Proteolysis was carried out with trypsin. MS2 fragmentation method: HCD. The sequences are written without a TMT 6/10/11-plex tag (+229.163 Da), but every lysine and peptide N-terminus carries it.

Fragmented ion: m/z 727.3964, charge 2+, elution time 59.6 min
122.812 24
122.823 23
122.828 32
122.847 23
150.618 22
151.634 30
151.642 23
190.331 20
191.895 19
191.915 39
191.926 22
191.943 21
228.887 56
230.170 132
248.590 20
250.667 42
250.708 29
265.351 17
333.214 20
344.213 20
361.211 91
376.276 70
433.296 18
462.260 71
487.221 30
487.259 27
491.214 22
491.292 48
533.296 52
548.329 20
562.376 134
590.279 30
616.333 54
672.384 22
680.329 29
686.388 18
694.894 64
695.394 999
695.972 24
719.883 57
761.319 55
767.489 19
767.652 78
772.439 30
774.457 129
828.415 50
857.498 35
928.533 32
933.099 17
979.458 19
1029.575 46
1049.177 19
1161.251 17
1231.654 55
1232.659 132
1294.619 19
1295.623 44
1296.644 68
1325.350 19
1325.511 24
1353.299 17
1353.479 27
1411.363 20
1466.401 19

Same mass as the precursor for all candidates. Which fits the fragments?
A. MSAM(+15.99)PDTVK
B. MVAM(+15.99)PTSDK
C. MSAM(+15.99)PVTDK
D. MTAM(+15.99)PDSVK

Answer: D
Matched b and y ions: 3 for A, 2 for B, 2 for C and 7 for D.

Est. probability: 0.99
Fragment matches: 376.276 y1 +K, 562.376 y3 +SV, 774.457 y5 +PD, 361.211 b1 +M, 462.260 b2 +T, 533.296 b3 +A, 680.329 b4 +M(+15.99), 857.498 y6-CH4SO, 928.533 y7-CH4SO, 1029.575 y8-CH4SO, 616.333 b4-CH4SO, 828.415 b6-CH4SO, 333.214 a1, 695.394 parent-CH4SO(2+), 230.170 cleaved tag